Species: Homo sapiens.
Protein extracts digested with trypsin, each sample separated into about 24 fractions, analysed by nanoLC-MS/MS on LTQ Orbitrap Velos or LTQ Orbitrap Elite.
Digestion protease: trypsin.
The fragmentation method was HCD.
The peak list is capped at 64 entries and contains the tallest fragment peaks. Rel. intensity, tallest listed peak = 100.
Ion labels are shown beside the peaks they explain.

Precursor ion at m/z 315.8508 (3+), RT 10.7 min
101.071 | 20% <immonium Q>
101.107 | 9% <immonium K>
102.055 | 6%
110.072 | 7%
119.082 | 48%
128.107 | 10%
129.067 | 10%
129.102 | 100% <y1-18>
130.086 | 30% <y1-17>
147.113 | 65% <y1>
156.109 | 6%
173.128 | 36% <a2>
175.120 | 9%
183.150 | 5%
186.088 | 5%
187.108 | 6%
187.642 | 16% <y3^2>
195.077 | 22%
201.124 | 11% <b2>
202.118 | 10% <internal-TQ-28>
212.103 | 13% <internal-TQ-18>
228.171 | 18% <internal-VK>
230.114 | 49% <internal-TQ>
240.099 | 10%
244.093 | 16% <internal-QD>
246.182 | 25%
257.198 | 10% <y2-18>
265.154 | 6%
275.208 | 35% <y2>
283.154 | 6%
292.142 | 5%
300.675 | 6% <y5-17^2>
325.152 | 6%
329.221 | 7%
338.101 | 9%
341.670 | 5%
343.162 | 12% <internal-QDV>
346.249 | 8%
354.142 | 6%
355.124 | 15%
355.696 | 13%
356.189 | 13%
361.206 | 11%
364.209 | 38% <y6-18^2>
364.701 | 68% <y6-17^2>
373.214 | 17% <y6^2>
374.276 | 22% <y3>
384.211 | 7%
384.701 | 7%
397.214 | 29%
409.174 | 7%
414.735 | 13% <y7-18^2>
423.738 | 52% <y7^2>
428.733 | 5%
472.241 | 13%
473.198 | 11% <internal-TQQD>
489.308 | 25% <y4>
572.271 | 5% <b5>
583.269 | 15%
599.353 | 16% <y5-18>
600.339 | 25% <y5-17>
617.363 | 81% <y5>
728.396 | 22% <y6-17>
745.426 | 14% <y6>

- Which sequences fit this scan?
  VTQQDVKK (confidence 99%)

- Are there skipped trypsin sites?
  1 in total, after K7.

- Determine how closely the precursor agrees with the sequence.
  We calculate m/z 315.8503, so the error is +1.6 ppm.

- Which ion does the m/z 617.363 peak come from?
  The peak at m/z 617.363 is assigned to y5, which represents the last 5 residues (QDVKK), charge 1+.